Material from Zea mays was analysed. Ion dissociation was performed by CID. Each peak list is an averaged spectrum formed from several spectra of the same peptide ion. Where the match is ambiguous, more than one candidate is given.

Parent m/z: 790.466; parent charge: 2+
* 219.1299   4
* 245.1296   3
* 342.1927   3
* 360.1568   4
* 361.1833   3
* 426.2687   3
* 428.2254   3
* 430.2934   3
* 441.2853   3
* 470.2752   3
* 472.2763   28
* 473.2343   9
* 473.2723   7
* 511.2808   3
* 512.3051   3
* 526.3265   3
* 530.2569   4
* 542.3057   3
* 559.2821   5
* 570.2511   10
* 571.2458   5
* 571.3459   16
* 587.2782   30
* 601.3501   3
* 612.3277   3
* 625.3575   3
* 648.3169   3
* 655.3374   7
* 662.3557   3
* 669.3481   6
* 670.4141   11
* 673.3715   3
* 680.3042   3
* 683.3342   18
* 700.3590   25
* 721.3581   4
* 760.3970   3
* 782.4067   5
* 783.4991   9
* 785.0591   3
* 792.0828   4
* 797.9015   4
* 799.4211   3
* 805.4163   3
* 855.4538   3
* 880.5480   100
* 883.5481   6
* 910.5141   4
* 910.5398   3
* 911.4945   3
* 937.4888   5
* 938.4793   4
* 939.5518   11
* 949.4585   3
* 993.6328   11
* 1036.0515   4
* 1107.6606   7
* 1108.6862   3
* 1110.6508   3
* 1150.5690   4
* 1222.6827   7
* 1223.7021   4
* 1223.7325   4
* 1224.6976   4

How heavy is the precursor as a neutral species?
1578.917 Da, found by subtracting 1.00728 from the m/z and multiplying the difference by 2.

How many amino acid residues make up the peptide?
A total of 14 residues.

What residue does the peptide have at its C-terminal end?
The residue is arginine (R).

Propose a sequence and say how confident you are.
MILDNLPLVVPVTR
Assignment confidence: 99%

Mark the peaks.
880.5480 [y8] | 587.2782 [b5] | 472.2763 [y4] | 700.3590 [b6] | 683.3342 [b6-NH3] | 571.3459 [y5] | 670.4141 [y6] | 993.6328 [y9] | 570.2511 [b5-NH3] | 783.4991 [y7] | 473.2343 [b4] | 473.2723 [y4 iso1] | 1222.6827 [y11] | 1107.6606 [y10] | 571.2458 [b5-NH3 iso1] | 559.2821 [a5] | 1224.6976 [y11 iso2] | 1223.7021 [y11 iso1] | 342.1927 [int ILD] | 245.1296 [b2]

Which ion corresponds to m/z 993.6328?
You are looking at y9 at m/z 993.6328, which corresponds to the last 9 residues (LPLVVPVTR), charge 1+.